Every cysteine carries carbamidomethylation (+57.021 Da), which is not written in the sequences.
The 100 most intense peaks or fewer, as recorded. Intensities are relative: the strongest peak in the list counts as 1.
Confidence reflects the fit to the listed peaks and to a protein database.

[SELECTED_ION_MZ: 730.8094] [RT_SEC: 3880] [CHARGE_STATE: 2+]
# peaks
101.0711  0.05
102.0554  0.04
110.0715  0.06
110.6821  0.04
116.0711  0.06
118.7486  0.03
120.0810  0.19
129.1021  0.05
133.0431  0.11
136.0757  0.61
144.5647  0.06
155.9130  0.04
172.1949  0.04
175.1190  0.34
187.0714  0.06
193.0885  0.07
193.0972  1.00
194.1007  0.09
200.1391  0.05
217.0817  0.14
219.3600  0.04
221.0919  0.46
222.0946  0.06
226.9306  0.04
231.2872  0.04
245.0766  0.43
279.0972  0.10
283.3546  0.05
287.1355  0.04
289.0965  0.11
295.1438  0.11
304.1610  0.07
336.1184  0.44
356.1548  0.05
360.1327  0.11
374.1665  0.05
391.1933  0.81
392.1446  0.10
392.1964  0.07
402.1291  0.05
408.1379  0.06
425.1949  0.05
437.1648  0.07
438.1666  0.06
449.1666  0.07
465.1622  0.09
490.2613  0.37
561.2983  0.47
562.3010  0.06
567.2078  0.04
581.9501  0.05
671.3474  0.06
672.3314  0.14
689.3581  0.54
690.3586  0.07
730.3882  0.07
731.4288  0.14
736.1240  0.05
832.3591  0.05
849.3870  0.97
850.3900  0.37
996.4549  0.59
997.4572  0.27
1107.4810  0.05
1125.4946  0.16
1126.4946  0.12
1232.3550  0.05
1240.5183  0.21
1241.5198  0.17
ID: GYDEFCQAVSER [99%]
Chemical formula: C61H89N17O23S | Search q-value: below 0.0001 | Source protein: Thioredoxin domain-containing protein 17 (txndc17, A0A8P4KJ80) | Protein positions: 11-22 | Species: Dicentrarchus labrax | Precursor neutral mass: 1459.604 Da | Stretches of unproven order: G1-Y2
Assignments: 175.1190: y1 +R; 304.1610: y2 +E; 391.1933: y3 +S; 490.2613: y4 +V; 561.2983: y5 +A; 689.3581: y6 +Q; 849.3870: y7 +C; 425.1949: y7++; 996.4549: y8 +F; 1125.4946: y9 +E; 1240.5183: y10 +D; 221.0919: b2 +GY; 336.1184: b3 +D; 465.1622: b4 +E; 287.1355: y2-NH3; 374.1665: y3-NH3; 671.3474: y6-H2O; 672.3314: y6-NH3; 832.3591: y7-NH3; 1107.4810: y9-H2O; 193.0972: a2; 437.1648: a4; 217.0817: int(SE); 245.0766: int(DE); 279.0972: int(YD); 289.0965: int(CQ); 360.1327: int(CQA); 392.1446: int(DEF); 408.1379: int(YDE); 101.0711: imm. Q; 102.0554: imm. E; 120.0810: imm. F; 133.0431: imm. C(cam); 136.0757: imm. Y; 194.1007: a2 isotope; 222.0946: b2 isotope; 392.1964: y3 isotope; 562.3010: y5 isotope; 690.3586: y6 isotope; 850.3900: y7 isotope; 997.4572: y8 isotope; 1126.4946: y9 isotope; 1241.5198: y10 isotope

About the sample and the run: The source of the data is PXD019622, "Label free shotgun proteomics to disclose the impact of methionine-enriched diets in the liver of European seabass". Species sampled: Dicentrarchus labrax. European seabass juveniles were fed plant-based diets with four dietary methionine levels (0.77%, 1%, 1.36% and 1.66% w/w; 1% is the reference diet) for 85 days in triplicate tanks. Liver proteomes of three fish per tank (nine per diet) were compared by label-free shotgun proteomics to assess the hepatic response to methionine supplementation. Proteins were cut into peptides with trypsin. The mass spectrometer was Q Exactive.